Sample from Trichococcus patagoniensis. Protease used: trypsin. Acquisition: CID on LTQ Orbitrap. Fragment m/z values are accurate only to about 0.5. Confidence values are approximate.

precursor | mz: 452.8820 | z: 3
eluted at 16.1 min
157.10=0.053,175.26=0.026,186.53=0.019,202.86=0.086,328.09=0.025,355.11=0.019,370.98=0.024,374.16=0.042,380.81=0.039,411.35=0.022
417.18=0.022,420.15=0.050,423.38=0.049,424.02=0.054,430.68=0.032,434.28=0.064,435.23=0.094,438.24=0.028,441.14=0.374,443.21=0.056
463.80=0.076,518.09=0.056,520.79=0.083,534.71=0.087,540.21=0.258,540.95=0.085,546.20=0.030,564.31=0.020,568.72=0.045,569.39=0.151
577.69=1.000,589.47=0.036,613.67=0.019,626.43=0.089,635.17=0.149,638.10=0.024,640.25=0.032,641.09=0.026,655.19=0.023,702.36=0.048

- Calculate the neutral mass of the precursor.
  1355.624 Da, obtained as 3 × (m/z − 1.00728).

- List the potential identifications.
  SDNNSHIAWQGK (99%)

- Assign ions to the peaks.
  y6: 702.36
y8++: 463.80
y9++: 520.79
y10++: 577.69
y11++: 635.17
b2: 202.86
b6: 655.19
b6++: 328.09
y11-H2O++: 626.43

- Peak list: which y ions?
  y6, y8, y9, y10 and y11.

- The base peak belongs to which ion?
  The ion observed at m/z 577.69 is y10++. It represents the last 10 residues (NNSHIAWQGK), charge 2+.

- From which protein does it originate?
  Glycosyltransferase involved in cell wall biosynthesis (C8U37_10241, A0A2T5IQ42), residues 314 to 325.

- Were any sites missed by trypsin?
  The peptide contains none.